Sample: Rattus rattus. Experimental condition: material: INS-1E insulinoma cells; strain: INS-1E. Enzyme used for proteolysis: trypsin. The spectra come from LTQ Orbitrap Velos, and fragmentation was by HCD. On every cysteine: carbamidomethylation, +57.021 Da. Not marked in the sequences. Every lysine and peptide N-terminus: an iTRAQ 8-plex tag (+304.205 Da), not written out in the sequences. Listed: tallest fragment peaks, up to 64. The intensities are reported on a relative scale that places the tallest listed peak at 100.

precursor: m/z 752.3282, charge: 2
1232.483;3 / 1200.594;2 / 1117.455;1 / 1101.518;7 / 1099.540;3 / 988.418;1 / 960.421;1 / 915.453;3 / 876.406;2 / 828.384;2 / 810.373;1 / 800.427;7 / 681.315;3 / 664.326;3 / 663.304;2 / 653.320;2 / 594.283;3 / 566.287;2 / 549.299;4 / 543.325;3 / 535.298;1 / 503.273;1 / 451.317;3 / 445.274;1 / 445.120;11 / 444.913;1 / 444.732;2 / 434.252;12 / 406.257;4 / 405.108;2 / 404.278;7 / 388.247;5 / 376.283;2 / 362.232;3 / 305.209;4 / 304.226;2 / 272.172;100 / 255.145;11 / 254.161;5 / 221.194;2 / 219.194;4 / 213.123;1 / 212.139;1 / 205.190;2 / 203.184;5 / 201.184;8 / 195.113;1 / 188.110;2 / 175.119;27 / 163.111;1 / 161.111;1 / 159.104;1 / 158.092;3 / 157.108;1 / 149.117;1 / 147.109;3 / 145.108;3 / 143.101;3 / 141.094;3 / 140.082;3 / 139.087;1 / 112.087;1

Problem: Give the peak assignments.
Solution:
112.087  imm. R-NH3
157.108  y1-H2O
158.092  y1-NH3
175.119  y1
254.161  y2-H2O
255.145  y2-NH3
272.172  y2
305.209  tag ion
405.108  int(CED)
406.257  a1
434.252  b1
566.287  a2
594.283  b2
653.320  a3
663.304  b3-H2O
681.315  b3
810.373  b4-H2O
828.384  b4
960.421  a5
988.418  b5
1117.455  b6
1232.483  b7

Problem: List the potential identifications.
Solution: ECSFCEDPR, 0.99

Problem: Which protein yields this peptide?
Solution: PHD finger protein 14 (Phf14, A0A0G2K7P2, Rattus norvegicus), residues 432 to 440.

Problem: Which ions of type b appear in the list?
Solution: b1, b2, b3, b4, b5, b6 and b7.

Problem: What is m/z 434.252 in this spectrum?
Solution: m/z 434.252 is identified as b1, representing the first residue (E), charge 1+.

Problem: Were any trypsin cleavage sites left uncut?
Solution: No missed sites.